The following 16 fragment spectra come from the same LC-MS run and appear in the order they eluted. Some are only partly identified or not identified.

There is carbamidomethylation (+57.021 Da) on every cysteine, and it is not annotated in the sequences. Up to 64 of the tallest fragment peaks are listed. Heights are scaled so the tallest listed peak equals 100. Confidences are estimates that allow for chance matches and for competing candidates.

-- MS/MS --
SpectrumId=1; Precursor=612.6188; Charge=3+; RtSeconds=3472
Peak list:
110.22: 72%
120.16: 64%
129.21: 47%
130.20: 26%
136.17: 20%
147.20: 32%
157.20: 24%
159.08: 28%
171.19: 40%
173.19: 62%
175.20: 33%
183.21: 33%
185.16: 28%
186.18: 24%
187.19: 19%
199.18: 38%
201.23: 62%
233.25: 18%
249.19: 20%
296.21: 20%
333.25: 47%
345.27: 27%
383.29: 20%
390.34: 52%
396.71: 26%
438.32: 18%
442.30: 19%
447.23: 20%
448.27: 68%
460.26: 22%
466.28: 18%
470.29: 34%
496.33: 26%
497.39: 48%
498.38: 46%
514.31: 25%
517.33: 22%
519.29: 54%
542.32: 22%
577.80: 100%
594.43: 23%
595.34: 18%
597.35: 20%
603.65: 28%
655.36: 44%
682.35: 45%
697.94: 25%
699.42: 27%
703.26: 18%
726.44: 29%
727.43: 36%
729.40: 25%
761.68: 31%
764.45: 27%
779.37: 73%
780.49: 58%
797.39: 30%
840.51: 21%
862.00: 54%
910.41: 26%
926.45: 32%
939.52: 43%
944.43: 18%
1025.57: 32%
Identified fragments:
- imm. H, 110.22
- imm. F, 120.16
- imm. Y, 136.17
- y1, 147.20
- a2, 173.19
- b2-H2O, 183.21
- b2, 201.23
- b3-H2O, 296.21
- y3, 333.25
- y7^2, 390.34
- b5, 442.30
- y4, 448.27
- y5, 519.29
- b11^2, 577.80
- y6, 682.35
- y12^2, 697.94
- y13^2, 726.44
- y14^2, 761.68
- y7, 779.37
- y16^2, 862.00
- b9, 910.41
- y8, 926.45
Proposed peptide: ISLAGHTDDFPYAN(deam)GEK
Assignment confidence: high, 98%
Stretches of unproven order: H6-D9, G15-E16

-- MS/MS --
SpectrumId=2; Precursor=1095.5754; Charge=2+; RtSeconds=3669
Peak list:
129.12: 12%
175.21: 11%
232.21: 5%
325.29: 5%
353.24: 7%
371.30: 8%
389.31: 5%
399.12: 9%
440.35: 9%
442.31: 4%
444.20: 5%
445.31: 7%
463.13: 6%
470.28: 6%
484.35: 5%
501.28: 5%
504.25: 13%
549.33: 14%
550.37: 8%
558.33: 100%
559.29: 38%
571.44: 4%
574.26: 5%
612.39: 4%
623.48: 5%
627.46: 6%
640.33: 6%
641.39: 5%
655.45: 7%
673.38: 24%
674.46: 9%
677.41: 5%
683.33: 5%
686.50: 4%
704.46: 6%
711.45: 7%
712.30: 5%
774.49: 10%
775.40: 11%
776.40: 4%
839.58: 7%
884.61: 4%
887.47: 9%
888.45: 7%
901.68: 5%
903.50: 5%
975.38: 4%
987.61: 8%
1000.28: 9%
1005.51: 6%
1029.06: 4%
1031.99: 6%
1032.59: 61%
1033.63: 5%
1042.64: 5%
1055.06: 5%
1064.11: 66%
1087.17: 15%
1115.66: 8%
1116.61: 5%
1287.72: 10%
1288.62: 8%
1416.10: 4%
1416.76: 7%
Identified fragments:
- y1, 175.21
- y2, 232.21
- b3-H2O, 371.30
- b3, 389.31
- y4, 444.20
- y5-NH3, 484.35
- y5, 501.28
- b4, 504.25
- y11-H2O^2, 549.33
- y6, 558.33
- y6 iso1, 559.29
- b5-NH3, 574.26
- y7-H2O, 655.45
- y7, 673.38
- y7 iso1, 674.46
- b6-H2O, 686.50
- b6, 704.46
- y8, 774.49
- b7, 775.40
- b7 iso1, 776.40
- y9, 887.47
- y18^2, 901.68
- b8, 903.50
- y11, 1115.66
- y11 iso1, 1116.61
- y13, 1287.72
- y13 iso1, 1288.62
- b13, 1416.76
Proposed peptide: KLM(ox)DSIAKGDEVLTN(deam)GGLVGR
Assignment confidence: high, 98%
Stretches of unproven order: K1-M3, S5-I6, G9-D10, E11-V12, L18-V19

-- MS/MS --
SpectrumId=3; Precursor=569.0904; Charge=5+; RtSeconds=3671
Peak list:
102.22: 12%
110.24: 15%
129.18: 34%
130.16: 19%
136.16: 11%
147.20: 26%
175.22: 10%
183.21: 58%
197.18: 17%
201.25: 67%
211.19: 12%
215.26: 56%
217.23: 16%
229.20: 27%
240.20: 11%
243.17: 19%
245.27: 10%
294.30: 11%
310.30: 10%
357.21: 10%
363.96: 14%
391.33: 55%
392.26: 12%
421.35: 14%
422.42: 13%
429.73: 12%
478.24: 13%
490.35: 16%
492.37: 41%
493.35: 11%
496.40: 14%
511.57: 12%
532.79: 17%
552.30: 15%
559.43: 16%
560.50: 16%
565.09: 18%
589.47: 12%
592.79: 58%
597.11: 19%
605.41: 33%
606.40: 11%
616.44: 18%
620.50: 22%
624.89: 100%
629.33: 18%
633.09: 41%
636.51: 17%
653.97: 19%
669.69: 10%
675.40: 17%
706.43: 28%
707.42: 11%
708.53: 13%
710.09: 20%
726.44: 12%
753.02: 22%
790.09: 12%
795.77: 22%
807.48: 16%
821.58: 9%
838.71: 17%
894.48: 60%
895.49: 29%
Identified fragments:
- imm. H, 110.24
- y1-H2O, 129.18
- imm. Y, 136.16
- y1, 147.20
- a2, 201.25
- b2-H2O, 211.19
- b2, 229.20
- y2, 294.30
- b3-H2O, 310.30
- y6^2, 363.96
- y3, 391.33
- y3 iso1, 392.26
- y4, 490.35
- y5, 589.47
- y11^2, 633.09
- y6, 726.44
Proposed peptide: EVVEQEYRDQGKDPAQLEHVVPFK selected as M+1
Assignment confidence: high, 99%
Stretches of unproven order: E1-V2, V3-D13, P14-E18

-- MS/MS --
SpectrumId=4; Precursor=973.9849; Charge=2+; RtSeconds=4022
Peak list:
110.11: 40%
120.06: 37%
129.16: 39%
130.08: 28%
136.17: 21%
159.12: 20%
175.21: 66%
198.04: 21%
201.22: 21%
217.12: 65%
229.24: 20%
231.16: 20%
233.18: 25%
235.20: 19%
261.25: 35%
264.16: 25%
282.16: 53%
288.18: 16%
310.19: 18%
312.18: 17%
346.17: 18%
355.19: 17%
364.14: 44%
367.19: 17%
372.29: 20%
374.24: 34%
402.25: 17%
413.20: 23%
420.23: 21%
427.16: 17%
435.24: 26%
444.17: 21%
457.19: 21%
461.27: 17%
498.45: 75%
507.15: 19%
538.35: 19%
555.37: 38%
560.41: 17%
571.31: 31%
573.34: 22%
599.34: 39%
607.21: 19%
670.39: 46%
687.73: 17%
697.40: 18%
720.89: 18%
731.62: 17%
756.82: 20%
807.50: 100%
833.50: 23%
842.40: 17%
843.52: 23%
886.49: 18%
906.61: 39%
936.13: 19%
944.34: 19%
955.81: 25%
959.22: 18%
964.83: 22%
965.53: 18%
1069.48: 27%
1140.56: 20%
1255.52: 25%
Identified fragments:
- imm. H, 110.11
- imm. F, 120.06
- imm. Y, 136.17
- y1, 175.21
- b2, 217.12
- y2, 288.18
- b3-H2O, 346.17
- b3, 364.14
- b4, 435.24
- y4, 498.45
- b5-H2O, 560.41
- y10^2, 571.31
- y5, 599.34
- y6, 670.39
- y7, 807.50
- y8, 906.61
- prec-H2O^2, 964.83
- y9, 1069.48
- b10 or y10, 1140.56
- y11, 1255.52
Proposed peptide: SEFAE(me)NDAYVHATPLIR
Assignment confidence: medium, 75%
Close rivals: SEFAEND(me)AYVHATPLIR, very low, 10%
The doubt is over which residue is modified.

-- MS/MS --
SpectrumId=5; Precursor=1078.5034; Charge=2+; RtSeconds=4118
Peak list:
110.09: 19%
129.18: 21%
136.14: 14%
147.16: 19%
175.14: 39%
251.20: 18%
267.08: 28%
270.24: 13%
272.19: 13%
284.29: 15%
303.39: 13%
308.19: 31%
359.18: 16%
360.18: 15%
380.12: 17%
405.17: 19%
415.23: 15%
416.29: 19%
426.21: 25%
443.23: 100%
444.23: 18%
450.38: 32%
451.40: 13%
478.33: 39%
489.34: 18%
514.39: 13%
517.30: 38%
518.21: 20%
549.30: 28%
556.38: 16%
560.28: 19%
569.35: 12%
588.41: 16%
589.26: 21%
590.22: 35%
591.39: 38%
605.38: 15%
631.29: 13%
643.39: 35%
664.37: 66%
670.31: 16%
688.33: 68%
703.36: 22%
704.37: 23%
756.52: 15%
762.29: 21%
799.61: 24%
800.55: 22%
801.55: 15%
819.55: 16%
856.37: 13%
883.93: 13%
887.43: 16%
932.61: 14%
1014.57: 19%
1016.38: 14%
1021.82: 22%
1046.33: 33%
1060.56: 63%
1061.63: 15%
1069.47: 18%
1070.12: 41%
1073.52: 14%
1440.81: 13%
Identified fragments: -
Proposed peptide: no reliable match

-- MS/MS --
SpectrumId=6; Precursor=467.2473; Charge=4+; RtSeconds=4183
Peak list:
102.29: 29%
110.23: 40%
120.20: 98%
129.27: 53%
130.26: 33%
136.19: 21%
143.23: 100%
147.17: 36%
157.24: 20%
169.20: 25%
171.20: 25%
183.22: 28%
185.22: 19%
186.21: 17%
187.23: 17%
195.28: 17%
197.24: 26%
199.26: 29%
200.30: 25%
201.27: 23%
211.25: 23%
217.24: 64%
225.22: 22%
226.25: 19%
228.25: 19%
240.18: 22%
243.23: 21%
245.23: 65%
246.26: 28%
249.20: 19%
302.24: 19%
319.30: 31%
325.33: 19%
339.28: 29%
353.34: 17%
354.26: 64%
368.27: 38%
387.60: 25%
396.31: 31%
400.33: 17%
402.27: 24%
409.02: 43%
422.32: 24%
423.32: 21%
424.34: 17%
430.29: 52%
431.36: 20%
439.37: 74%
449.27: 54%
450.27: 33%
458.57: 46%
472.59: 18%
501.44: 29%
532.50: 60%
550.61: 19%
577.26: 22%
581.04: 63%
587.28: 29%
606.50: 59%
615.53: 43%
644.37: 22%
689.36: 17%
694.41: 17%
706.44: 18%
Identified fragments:
- imm. H, 110.23
- imm. F, 120.20
- imm. Y, 136.19
- y1, 147.17
- a2, 217.24
- b2, 245.23
- b3, 302.24
- b4, 430.29
- b4 iso1, 431.36
- y9^2, 532.50
- b5, 577.26
- y10^2, 581.04
- b11-H2O^2, 615.53
- b6-NH3, 689.36
- b6, 706.44
Proposed peptide: (+26)-AFGQFEPPALYHHVVK
Assignment confidence: fairly high, 90%
Stretches of unproven order: A1-F2, P8-V15

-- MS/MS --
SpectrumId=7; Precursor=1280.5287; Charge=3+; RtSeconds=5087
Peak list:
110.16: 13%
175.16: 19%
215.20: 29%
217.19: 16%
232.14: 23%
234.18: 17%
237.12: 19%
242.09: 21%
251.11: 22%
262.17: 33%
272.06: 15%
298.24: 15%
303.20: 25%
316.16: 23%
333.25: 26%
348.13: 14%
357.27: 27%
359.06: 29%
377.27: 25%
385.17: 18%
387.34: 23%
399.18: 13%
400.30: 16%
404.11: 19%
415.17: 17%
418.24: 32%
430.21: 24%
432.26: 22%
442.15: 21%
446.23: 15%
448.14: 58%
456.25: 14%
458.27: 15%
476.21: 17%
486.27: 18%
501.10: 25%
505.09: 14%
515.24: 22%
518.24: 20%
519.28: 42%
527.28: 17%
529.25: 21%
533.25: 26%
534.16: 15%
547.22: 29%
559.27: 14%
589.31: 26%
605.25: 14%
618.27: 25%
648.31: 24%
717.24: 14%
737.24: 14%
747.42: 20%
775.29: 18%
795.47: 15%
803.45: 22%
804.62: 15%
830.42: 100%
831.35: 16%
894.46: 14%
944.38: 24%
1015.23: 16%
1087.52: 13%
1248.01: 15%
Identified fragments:
- b2, 215.20
- y2, 262.17
- b3-H2O, 298.24
- b3, 316.16
- y3, 418.24
- a4 or b8^2, 448.14
- b4, 476.21
- y4-H2O, 515.24
- a5, 519.28
- b5-H2O, 529.25
- y4, 533.25
- b5, 547.22
- b6, 618.27
- b7, 747.42
- y19^3 or y13^2, 775.29
- y7, 830.42
- y7 iso1, 831.35
- b8, 894.46
- y8, 944.38
- y17^2, 1015.23
Proposed peptide: VDTCAAEFATDTAYMYSTYEDECEANPSIDRDK selected as M+1
Assignment confidence: fairly high, 90%
Stretches of unproven order: V1-D2, A9-Y16, S17-A25, P27-I29, D32-K33

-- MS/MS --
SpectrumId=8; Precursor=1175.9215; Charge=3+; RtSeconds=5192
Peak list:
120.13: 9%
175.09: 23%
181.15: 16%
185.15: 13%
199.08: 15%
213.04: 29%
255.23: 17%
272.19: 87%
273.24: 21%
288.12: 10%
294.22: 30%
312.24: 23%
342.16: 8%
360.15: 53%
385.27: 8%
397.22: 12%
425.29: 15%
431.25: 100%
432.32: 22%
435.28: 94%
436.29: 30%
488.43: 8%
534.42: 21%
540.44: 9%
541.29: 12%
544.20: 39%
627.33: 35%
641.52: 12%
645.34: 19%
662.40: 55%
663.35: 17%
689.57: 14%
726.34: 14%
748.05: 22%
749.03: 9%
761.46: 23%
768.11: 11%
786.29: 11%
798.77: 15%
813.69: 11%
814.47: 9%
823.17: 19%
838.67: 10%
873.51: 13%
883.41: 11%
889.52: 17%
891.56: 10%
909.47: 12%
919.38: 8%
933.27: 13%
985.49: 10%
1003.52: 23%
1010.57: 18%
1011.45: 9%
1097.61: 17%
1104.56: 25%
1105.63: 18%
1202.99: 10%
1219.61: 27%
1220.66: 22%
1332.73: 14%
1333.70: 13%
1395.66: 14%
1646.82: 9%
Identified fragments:
- imm. F, 120.13
- y1, 175.09
- a2, 185.15
- b2, 213.04
- y2-NH3, 255.23
- y2, 272.19
- b3-H2O, 342.16
- b3, 360.15
- b4, 431.25
- b4 iso1, 432.32
- y3, 435.28
- y3 iso1, 436.29
- y4, 534.42
- b5, 544.20
- b6-H2O, 627.33
- b12^2, 641.52
- b6, 645.34
- y5, 662.40
- y5 iso1, 663.35
- b7-H2O, 726.34
- b14^2, 748.05
- y6, 761.46
- b8, 873.51
- y7, 889.52
- b17^2, 891.56
- y8-H2O, 985.49
- y8, 1003.52
- b9, 1010.57
- b9 iso1, 1011.45
- b10 or b21^2, 1097.61
- y9, 1104.56
- y9 iso1, 1105.63
- y10, 1219.61
- y10 iso1, 1220.66
- y11, 1332.73
- y11 iso1, 1333.70
- b13, 1395.66
Proposed peptide: (+26)-ADFAITVEHSPSNVTDATPTLLDTNQVQVYPR
Assignment confidence: fairly high, 90%
Stretches of unproven order: A1-D2, V7-E8, S10-S12, T15-A17, T18-L21

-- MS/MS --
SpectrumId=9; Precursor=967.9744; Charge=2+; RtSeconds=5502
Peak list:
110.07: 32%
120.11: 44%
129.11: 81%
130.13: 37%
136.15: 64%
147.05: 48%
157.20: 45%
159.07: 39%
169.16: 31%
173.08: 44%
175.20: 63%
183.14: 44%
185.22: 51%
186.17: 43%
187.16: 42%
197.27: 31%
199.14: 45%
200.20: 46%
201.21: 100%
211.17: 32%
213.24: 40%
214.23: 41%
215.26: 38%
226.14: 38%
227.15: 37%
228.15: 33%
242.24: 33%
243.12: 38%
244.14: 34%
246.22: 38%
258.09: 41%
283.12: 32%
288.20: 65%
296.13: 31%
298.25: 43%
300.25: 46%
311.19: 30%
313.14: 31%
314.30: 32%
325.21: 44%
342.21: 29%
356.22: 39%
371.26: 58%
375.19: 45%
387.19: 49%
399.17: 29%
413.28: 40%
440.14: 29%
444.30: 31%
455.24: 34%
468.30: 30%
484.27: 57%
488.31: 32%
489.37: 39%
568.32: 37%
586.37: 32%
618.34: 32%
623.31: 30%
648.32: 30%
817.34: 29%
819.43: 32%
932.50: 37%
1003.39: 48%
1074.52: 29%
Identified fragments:
- b2, 159.07
- y1, 175.20
- y2, 246.22
- y3, 375.19
- b4, 387.19
- b5-H2O, 468.30
- y6, 648.32
- b8, 817.34
- b9, 932.50
- y9, 1003.39
Proposed peptide: TGLDVMVTN(deam)ELLSADEAR
Assignment confidence: low, 60%
Close rivals: anything else, low, 40%

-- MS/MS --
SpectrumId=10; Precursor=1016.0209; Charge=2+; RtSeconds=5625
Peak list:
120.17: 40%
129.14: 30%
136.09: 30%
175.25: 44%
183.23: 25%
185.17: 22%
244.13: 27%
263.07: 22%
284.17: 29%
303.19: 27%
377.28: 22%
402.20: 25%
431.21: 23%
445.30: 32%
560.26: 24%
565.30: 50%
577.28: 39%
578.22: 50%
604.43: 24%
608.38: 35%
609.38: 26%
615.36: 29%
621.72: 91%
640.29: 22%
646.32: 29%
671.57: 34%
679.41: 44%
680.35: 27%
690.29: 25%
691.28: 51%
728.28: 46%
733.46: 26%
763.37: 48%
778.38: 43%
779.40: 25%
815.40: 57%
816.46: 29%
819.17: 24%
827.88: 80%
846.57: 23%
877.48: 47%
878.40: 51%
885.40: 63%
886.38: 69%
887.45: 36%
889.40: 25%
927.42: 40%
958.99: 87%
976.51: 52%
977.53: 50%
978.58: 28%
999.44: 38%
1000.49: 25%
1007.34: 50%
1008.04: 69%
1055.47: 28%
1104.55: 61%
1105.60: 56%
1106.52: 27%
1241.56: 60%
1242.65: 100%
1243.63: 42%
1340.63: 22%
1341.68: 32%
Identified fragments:
- imm. F, 120.17
- imm. Y, 136.09
- y1, 175.25
- b2, 263.07
- y3, 303.19
- b3, 377.28
- y5, 445.30
- b5-NH3, 560.26
- b5, 577.28
- y6, 608.38
- y13^2, 671.57
- y7, 679.41
- b6, 690.29
- y15^2, 763.37
- y8, 778.38
- y8 iso1, 779.40
- y16-H2O^2, 819.17
- y16^2, 827.88
- y9, 877.48
- y18^2, 958.99
- y10, 976.51
- prec-H2O^2, 1007.34
- b9, 1055.47
- y11, 1105.60
- y11 iso1, 1106.52
- y12, 1242.65
- y12 iso1, 1243.63
- y13, 1341.68
Proposed peptide: DFNEALVHQ(deam)VVVAYAAGAR
Assignment confidence: medium, 80%
Close rivals: anything else, very low, 20%

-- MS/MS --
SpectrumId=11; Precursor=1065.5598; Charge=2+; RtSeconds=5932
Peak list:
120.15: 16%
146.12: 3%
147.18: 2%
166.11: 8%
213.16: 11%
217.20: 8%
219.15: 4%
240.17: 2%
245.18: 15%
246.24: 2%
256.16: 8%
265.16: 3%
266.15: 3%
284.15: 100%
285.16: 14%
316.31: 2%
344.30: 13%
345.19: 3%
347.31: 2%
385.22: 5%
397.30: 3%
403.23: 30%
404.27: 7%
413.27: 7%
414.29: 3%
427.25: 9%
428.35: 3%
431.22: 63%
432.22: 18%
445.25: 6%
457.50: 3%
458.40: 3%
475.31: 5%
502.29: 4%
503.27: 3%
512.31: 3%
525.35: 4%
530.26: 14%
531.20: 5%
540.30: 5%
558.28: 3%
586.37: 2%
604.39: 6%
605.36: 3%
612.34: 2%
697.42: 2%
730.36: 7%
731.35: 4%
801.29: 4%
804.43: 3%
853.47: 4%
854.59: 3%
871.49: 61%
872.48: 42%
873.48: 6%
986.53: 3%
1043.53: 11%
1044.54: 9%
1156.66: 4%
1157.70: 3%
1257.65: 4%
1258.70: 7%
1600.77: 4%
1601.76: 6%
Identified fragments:
- imm. F, 120.15
- y1, 147.18
- b2, 213.16
- a3, 256.16
- b3, 284.15
- y3, 347.31
- a4, 403.23
- b4-H2O, 413.27
- b4, 431.22
- b4 iso1, 432.22
- y4, 475.31
- a5, 502.29
- b5-H2O, 512.31
- b5, 530.26
- b5 iso1, 531.20
- y5-H2O, 586.37
- y5, 604.39
- y5 iso1, 605.36
- y8-H2O, 853.47
- y8-H2O iso1, 854.59
- y8, 871.49
- y8 iso1, 872.48
- b8, 873.48
- y9, 986.53
- y10, 1043.53
- y11, 1156.66
- y11 iso1, 1157.70
- y12, 1257.65
- y15, 1600.77
Proposed peptide: (+26)-EGAFVPFVTLGDPGIEQSLK
Assignment confidence: fairly high, 90%
Stretches of unproven order: E1-G2, P6-V8, P13-I15, S18-L19

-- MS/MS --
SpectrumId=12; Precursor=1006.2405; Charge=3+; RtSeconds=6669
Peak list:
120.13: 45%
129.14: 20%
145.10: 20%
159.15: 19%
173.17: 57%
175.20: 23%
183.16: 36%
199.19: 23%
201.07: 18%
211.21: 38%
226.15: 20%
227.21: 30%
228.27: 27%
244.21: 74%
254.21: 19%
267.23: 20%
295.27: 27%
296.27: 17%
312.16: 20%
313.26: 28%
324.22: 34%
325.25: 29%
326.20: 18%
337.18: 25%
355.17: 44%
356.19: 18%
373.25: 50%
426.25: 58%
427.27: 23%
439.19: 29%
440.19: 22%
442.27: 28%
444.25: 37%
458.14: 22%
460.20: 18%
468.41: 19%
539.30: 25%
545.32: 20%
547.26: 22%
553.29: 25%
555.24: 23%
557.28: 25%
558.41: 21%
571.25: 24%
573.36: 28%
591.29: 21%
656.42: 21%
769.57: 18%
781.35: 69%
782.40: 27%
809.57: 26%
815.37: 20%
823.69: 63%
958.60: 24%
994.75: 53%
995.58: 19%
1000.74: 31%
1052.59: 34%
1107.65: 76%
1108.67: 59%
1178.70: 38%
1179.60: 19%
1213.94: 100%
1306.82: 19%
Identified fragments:
- imm. F, 120.13
- a2, 145.10
- b2, 173.17
- y1, 175.20
- b3-H2O, 226.15
- b3, 244.21
- y3, 373.25
- y4-H2O, 426.25
- y4, 444.25
- b5-H2O, 460.20
- y5-H2O, 539.30
- y5, 557.28
- b6-H2O, 573.36
- b6, 591.29
- y6, 656.42
- y7, 769.57
- y22^3, 809.57
- y15^2, 823.69
- y18^2, 994.75
- y19^2, 1052.59
- y10, 1107.65
- y11, 1178.70
- y11 iso1, 1179.60
- y22^2, 1213.94
- y12, 1306.82
Proposed peptide: TAAFSLPLLN(deam)NLDPELKAPQILVLAPTR
Assignment confidence: medium, 70%
Close rivals: TAAFSLPLLNN(deam)LDPELKAPQILVLAPTR, very low, 25%
The doubt is over which residue is modified.

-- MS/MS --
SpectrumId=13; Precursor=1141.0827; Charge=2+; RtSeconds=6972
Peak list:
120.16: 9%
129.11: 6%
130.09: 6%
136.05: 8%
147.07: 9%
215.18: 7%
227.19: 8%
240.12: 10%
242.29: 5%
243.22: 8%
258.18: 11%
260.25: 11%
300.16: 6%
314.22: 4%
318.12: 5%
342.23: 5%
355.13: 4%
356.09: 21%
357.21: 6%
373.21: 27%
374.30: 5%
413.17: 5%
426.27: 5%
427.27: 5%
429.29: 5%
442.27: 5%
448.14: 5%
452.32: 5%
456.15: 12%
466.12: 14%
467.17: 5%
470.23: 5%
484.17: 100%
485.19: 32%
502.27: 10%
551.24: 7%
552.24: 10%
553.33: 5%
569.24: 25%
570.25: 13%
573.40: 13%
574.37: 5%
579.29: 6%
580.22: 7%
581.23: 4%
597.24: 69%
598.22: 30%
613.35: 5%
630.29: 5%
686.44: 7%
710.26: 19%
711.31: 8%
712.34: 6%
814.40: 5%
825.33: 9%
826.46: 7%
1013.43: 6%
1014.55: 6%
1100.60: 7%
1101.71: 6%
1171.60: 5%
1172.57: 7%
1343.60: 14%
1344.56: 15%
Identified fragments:
- y1-H2O, 129.11
- y1, 147.07
- b2, 227.19
- y2-NH3, 243.22
- y2, 260.25
- b3, 356.09
- b3 iso1, 357.21
- y3, 373.21
- y3 iso1, 374.30
- a4, 456.15
- b4-H2O, 466.12
- b4, 484.17
- b4 iso1, 485.19
- y4, 502.27
- a5, 569.24
- y5, 573.40
- y5 iso1, 574.37
- b5-H2O, 579.29
- b5-NH3, 580.22
- b5, 597.24
- b5 iso1, 598.22
- y6, 686.44
- b6, 710.26
- b6 iso1, 711.31
- y7, 814.40
- b7, 825.33
- y9, 1013.43
- y10, 1100.60
- y11, 1171.60
- y13, 1343.60
Proposed peptide: ED(-h2o)EQILDIGDASAQQLAEILK
Assignment confidence: low, 50%
Close rivals: E(-h2o)DEQILDIGDASAQQLAEILK, very low, 25%; EDE(-h2o)QILDIGDASAQQLAEILK, very low, 15%
The doubt is over which residue is modified.

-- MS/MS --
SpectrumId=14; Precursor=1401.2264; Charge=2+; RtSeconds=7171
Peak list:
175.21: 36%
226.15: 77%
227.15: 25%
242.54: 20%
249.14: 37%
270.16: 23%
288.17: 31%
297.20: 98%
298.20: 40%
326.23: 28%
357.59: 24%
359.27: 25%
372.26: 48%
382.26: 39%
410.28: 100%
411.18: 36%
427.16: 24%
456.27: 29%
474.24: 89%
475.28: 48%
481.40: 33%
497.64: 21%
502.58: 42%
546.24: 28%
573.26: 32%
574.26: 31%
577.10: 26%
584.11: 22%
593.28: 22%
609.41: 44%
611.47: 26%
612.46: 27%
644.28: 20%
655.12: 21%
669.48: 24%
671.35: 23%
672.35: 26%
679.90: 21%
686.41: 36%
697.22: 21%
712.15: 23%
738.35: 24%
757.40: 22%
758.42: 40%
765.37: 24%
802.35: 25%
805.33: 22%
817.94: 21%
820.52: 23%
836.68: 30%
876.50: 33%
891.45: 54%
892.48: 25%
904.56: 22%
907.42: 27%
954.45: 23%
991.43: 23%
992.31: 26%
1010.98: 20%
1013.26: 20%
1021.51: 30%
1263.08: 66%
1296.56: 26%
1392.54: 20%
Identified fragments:
- y1, 175.21
- a2, 249.14
- y2-H2O, 270.16
- y2, 288.17
- y4-H2O, 456.27
- y4, 474.24
- b5, 573.26
- b6-NH3, 669.48
- b6, 686.41
- b7, 757.40
- y8, 876.50
- y9, 991.43
- b13, 1296.56
Proposed peptide: YIPQAIAQGVAAIIAEAKDEASDGEIR selected as M+2
Assignment confidence: medium, 80%
Close rivals: YIPQAIAQ(deam)GVAAIIAEAKDEASDGEIR selected as M+1, very low, 10%
The extra dalton could be deamidation or an isotope peak.

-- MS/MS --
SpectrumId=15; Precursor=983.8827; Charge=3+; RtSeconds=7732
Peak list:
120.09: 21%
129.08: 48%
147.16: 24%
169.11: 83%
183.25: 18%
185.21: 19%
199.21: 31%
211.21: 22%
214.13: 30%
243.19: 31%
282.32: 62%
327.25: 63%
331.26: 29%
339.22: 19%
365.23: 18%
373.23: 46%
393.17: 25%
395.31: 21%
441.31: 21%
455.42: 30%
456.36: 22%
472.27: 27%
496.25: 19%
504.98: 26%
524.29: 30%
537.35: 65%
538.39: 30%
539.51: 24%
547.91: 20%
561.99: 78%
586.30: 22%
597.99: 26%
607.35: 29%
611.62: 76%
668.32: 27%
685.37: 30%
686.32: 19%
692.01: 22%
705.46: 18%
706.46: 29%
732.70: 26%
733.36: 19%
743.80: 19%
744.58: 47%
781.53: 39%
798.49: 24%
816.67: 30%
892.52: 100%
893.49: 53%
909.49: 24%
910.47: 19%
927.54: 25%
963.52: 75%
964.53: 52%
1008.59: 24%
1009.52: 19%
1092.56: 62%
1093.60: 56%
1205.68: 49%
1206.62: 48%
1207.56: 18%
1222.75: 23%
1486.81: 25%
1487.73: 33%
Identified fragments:
- imm. F, 120.09
- y1-H2O, 129.08
- y1, 147.16
- b2, 199.21
- y2-NH3, 243.19
- b3, 327.25
- y3, 331.26
- b8^2, 455.42
- b9^2, 504.98
- b5, 537.35
- b5 iso1, 538.39
- b10^2, 561.99
- y5, 607.35
- b11^2, 611.62
- y6, 706.46
- b13^2, 732.70
- y14^2, 743.80
- b7, 781.53
- b15^2, 816.67
- y8, 892.52
- y8 iso1, 893.49
- b8, 909.49
- y9, 963.52
- y9 iso1, 964.53
- b9, 1008.59
- b9 iso1, 1009.52
- y10, 1092.56
- y11, 1205.68
- y14, 1486.81
Proposed peptide: PTKPLPFQVNVIEPAILEAGEVFEAIK
Assignment confidence: high, 99%
Stretches of unproven order: P1-T2, P4-L5, P6-F7, I12-E13, P14-A15, G20-E21, F23-E24, A25-I26

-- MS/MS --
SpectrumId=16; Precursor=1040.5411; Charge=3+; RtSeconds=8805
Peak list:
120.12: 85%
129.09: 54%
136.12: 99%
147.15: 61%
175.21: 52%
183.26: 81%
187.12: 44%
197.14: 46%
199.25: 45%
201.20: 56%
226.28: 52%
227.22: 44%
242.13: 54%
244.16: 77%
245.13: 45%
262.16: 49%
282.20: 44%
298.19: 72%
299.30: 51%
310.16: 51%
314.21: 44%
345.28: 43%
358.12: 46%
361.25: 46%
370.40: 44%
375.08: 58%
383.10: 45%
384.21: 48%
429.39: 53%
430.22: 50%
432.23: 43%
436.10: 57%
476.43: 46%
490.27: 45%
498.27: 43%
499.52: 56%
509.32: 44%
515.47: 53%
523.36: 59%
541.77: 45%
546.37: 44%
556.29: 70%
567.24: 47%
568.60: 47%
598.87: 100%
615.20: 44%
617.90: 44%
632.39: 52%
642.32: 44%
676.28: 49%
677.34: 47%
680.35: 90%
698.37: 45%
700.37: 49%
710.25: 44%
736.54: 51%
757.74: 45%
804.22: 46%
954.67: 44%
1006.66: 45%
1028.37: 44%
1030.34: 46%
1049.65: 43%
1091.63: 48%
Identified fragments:
- imm. F, 120.12
- y1, 175.21
- y2, 262.16
- y3, 361.25
- y4, 476.43
- b6, 567.24
- y6, 676.28
- b7, 680.35
Proposed peptide: AAHDTALIFGQALAQLNTTMNFIISDVSR selected as M+1
Assignment confidence: medium, 70%
Close rivals: anything else, very low, 30%

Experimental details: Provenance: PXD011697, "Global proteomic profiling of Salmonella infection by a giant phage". Biological source: Salmonella phage SPN3US. The sample: material: cells; medium: M9CA medium with glucose. The protease here was trypsin. Which instrument? Orbitrap Fusion Lumos. Expect fragment mass errors of up to 0.5 m/z.